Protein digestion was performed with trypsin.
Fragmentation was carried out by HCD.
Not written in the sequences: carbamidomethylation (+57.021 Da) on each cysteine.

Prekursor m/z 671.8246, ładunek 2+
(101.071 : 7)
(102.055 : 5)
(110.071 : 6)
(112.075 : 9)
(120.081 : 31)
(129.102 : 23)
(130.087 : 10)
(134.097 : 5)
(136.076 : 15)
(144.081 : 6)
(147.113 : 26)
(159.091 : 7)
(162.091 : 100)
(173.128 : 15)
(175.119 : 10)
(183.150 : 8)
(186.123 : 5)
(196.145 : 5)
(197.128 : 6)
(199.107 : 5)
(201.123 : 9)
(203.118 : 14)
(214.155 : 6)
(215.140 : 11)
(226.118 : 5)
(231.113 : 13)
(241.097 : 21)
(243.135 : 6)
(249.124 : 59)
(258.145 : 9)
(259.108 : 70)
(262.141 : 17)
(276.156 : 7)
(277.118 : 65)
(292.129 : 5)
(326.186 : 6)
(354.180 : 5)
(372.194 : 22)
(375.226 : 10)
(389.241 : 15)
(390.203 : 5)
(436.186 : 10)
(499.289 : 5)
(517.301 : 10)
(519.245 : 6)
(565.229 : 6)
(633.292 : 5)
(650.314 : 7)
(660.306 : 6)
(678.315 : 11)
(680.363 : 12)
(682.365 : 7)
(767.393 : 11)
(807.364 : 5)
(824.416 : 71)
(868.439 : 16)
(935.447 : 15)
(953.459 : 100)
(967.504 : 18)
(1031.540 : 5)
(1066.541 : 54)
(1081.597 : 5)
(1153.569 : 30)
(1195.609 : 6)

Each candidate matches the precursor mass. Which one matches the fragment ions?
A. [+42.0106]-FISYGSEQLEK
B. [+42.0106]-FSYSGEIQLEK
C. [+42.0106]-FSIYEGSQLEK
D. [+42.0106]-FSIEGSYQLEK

It's D: [+42.0106]-FSIEGSYQLEK.

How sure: 90%
Ion assignments: 147.113 is y1, 276.156 is y2, 389.241 is y3, 517.301 is y4, 680.363 is y5, 767.393 is y6, 824.416 is y7, 953.459 is y8, 1066.541 is y9, 1153.569 is y10, 277.118 is b2, 390.203 is b3, 519.245 is b4, 129.102 is y1-H2O, 130.087 is y1-NH3, 258.145 is y2-H2O, 499.289 is y4-H2O, 935.447 is y8-H2O, 259.108 is b2-H2O, 372.194 is b3-H2O, 162.091 is a1, 249.124 is a2, 173.128 is internal-SI-CO, 201.123 is internal-SI, 215.140 is internal-IE-CO, 243.135 is internal-IE, 292.129 is internal-YQ, 436.186 is internal-GSYQ, 101.071 is immonium Q, 102.055 is immonium E, 120.081 is immonium F, 136.076 is immonium Y